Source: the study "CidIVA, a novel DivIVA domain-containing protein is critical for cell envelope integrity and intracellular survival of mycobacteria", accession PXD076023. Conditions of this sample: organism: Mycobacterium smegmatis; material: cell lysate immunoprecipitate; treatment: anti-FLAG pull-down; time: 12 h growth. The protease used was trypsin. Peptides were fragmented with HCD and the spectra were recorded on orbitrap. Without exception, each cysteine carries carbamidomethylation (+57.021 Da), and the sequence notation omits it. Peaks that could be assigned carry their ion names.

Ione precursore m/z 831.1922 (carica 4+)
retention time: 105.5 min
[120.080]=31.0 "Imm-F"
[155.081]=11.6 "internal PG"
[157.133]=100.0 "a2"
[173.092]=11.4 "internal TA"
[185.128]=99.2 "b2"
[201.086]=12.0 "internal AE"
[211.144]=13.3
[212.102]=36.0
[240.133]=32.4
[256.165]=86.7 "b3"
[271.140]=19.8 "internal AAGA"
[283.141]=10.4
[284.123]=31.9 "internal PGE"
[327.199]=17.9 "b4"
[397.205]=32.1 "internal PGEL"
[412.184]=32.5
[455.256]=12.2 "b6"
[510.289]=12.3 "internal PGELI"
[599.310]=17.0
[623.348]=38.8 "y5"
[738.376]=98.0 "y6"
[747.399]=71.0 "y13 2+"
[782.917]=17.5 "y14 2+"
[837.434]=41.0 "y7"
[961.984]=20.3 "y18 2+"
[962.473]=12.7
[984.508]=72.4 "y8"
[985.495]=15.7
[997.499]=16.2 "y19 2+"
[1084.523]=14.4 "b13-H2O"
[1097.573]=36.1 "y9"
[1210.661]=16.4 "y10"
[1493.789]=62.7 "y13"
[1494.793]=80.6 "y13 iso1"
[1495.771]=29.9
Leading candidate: ALAAGASTAMLGSLLAGTAEAPGELIFVN[Deamidated]GKQYK (good)
Modifications: deamidation on N29 | Chemical formula: C148H241N37O47S | Calculated monoisotopic mass: 3320.7326 Da | Backbone bonds with an ion: 14 of 33 | Precursor neutral mass: 3320.740 Da | Order taken from the database: A1-L2, G5-A6, S7-L15, G17-E20, P22-E24, G30-K34